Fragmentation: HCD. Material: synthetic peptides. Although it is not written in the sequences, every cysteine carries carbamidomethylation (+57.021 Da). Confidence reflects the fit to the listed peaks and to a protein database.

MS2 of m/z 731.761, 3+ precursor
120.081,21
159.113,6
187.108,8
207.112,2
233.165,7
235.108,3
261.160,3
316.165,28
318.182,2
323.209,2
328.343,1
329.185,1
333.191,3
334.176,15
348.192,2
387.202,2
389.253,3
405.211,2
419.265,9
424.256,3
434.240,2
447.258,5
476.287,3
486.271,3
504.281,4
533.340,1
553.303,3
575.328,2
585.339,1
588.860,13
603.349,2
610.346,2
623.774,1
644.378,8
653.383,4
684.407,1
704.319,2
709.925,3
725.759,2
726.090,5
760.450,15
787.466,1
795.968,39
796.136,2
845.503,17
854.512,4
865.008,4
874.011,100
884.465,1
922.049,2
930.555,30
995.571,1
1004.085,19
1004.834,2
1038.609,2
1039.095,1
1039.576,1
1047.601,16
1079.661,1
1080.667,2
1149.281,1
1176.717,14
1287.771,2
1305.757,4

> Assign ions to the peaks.
874.011: y16^2+
795.968: y14^2+
930.555: y17^2+
316.165: b3-18
120.081: F immonium
1004.085: y18^2+
845.503: y15^2+
1047.601: y19^2+
334.176: b3
760.450: y13^2+
1176.717: y10
588.860: y10^2+
419.265: a4
644.378: y5
187.108: b2
233.165: internal-FL-28
159.113: a2
447.258: b4
726.090: precursor-17^3+
504.281: b5
854.512: y7
653.383: y11^2+
865.008: y16-18^2+
1305.757: y11
261.160: internal-FL
709.925: y12^2+
333.191: y2
486.271: b5-18
235.108: internal-SF
476.287: a5
207.112: internal-SF-28
405.211: internal-SFLG
434.240: y3
603.349: b6
348.192: internal-SFL
318.182: internal-FLG
922.049: b18-18^2+
725.759: precursor-18^3+
323.209: internal-PPK
1038.609: y19-18^2+
1079.661: y9
995.571: y18-17^2+
1039.095: y19-17^2+
585.339: b6-18

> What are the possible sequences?
* VSFLGVATIEPPKPIPLTWK - very high

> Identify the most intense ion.
The m/z 874.011 peak is y16^2+, meaning the last 16 residues (GVATIEPPKPIPLTWK), charge 2+.

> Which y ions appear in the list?
y2, y3, y5, y7, y9, y10, y11, y12, y13, y14, y15, y16, y17, y18 and y19.

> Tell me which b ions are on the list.
b2, b3, b4, b5 and b6.

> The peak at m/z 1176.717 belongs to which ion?
m/z 1176.717 is due to y10, that is, the last 10 residues (PPKPIPLTWK), charge 1+.